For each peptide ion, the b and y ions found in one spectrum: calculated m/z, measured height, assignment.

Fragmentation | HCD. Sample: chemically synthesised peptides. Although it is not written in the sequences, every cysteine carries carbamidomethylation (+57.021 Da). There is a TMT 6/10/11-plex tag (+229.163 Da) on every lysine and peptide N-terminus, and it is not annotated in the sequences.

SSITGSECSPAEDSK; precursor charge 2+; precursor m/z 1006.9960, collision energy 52
<peaks>
(317.202, 88) b1
(404.234, 100) b2
(463.308, 29) y2
(517.318, 22) b3
(578.335, 4) y3
(618.366, 11) b4
(675.387, 9) b5
(707.377, 1) y4
(762.419, 6) b6
(875.467, 1) y6
(891.462, 3) b7
</peaks>

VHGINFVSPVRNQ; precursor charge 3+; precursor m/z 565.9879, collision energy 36
<peaks>
(147.076, 5) y1
(233.652, 11) b2^2
(261.119, 1) y2
(262.163, 20) b3^2
(307.174, 10) y5^2
(318.705, 13) b4^2
(329.239, 8) b1
(350.690, 2) y6^2
(375.727, 100) b5^2
(417.220, 4) y3
(449.261, 30) b6^2
(466.298, 13) b2
(498.795, 1) b7^2
(516.289, 6) y4
(523.319, 32) b3
(542.311, 1) b8^2
(613.342, 37) y5
(636.403, 11) b4
(684.363, 1) y12^2
(700.374, 62) y6
(750.446, 13) b5
(799.442, 21) y7
(897.514, 4) b6
(946.510, 6) y8
(1060.553, 5) y9
</peaks>

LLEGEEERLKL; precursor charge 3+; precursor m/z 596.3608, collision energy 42
<peaks>
(132.102, 5) y1
(343.254, 100) b1
(379.776, 32) y4^2
(444.297, 70) y5^2
(456.338, 53) b2
(489.360, 71) y2
(508.819, 20) y6^2
(585.381, 48) b3
(593.319, 13) b8^2
(601.851, 23) y8^2
(602.444, 41) y3
(642.402, 34) b4
(666.372, 11) y9^2
(722.914, 18) y10^2
(771.445, 41) b5
(887.588, 2) y5
(900.488, 22) b6
(1029.530, 9) b7
(1202.694, 6) y8
(1298.715, 1) b9
(1331.737, 3) y9
(1444.821, 3) y10
</peaks>

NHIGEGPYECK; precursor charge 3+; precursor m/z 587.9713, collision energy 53
<peaks>
(241.140, 11) b2^2
(297.682, 2) b3^2
(326.192, 6) b4^2
(344.213, 100) b1
(376.276, 20) y1
(390.714, 1) b5^2
(419.224, 1) b6^2
(481.272, 80) b2
(536.306, 16) y2
(594.356, 6) b3
(651.378, 4) b4
(665.349, 6) y3
(780.420, 2) b5
(828.412, 3) y4
(837.442, 1) b6
</peaks>

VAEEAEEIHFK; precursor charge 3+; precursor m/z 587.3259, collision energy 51
<peaks>
(329.239, 59) b1
(330.705, 6) y3^2
(376.276, 64) y1
(400.276, 49) b2
(523.344, 79) y2
(529.318, 79) b3
(658.361, 100) b4
(729.398, 44) b5
(858.441, 26) b6
(987.483, 6) b7
</peaks>